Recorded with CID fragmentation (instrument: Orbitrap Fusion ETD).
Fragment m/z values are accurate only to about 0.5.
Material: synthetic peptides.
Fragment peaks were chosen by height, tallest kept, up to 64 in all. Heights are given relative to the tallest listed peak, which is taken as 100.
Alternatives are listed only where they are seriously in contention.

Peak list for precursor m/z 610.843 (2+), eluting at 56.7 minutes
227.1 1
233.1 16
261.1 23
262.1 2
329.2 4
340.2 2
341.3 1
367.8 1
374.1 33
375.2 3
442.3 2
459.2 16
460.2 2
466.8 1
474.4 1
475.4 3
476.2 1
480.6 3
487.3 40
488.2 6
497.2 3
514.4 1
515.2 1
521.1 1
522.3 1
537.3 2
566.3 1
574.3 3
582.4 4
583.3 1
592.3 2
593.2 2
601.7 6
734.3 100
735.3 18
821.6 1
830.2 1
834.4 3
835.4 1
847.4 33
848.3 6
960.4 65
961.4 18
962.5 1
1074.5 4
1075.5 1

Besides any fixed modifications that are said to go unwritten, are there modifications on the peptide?
Modifications to report: none.

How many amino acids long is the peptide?
10 residues in total.

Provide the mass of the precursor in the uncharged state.
Subtract 1.00728 from the m/z and multiply the result by 2: 1219.671 Da.

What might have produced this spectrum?
FLLLPDMMIK (0.99)

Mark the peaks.
* 233.1 = a2+
* 261.1 = b2+
* 374.1 = b3+
* 375.2 = b3+ isotope
* 459.2 = a4+
* 480.6 = y8++
* 487.3 = b4+
* 488.2 = b4+ isotope
* 537.3 = y9++
* 566.3 = b5-H2O+
* 601.7 = parent-H2O++
* 734.3 = y6+
* 735.3 = y6+ isotope
* 847.4 = y7+
* 848.3 = y7+ isotope
* 960.4 = y8+
* 961.4 = b8+
* 962.5 = b8+ isotope
* 1074.5 = b9+
* 1075.5 = b9+ isotope

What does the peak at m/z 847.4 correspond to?
m/z 847.4, ion y7+, the last 7 residues (LPDMMIK), charge 1+.

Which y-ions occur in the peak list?
y6, y7, y8 and y9.

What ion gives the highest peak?
Assignment for m/z 734.3: y6+, i.e. the last 6 residues (PDMMIK), charge 1+.

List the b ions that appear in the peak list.
b2, b3, b4, b8 and b9.